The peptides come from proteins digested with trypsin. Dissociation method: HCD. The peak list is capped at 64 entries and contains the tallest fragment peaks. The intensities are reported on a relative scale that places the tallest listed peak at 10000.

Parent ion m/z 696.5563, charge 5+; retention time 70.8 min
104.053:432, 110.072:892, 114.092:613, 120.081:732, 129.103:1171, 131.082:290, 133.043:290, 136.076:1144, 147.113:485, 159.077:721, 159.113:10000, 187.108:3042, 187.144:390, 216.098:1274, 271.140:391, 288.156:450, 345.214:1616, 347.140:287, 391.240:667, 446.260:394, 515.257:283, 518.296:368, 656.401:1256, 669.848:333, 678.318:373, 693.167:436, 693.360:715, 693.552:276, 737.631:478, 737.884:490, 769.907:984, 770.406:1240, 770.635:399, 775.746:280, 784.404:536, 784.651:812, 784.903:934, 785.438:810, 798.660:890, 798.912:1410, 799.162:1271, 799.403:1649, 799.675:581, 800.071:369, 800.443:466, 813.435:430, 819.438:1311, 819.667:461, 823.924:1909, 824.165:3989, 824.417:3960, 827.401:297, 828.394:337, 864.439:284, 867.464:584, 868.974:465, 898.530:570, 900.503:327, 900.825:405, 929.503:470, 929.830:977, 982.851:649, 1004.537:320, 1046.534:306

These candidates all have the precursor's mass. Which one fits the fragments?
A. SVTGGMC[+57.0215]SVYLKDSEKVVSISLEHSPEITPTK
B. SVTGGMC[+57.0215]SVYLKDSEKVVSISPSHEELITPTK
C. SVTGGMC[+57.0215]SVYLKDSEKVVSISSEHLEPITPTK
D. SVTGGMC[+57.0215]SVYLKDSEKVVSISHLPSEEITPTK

SVTGGMC[+57.0215]SVYLKDSEKVVSISSEHLEPITPTK (C). Series b and y, matched ions: 14 for A, 13 for B, 16 for C and 13 for D.

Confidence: secure, 99%
Matched peaks: Imm-M = 104.053 | Imm-H = 110.072 | y1-H2O = 129.103 | int. TG-CO = 131.082 | Imm-C(cam) = 133.043 | Imm-Y = 136.076 | y1 = 147.113 | int. TG = 159.077 | a2 = 159.113 | b2 = 187.108 | int. TGG = 216.098 | b3 = 288.156 | y3 = 345.214 | int. C[+57.0215]SV = 347.140 | y4 = 446.260 | y9^2 = 518.296 | y6 = 656.401 | y12^2 = 669.848 | y14^2 = 769.907 | y14^2+i = 770.406 | y7 = 785.438 | y15^2 = 819.438 | y23^3 = 867.464 | y16^2 = 868.974 | y8 = 898.530 | y25^3 = 929.503 | y25^3+i = 929.830 | y26^3 = 982.851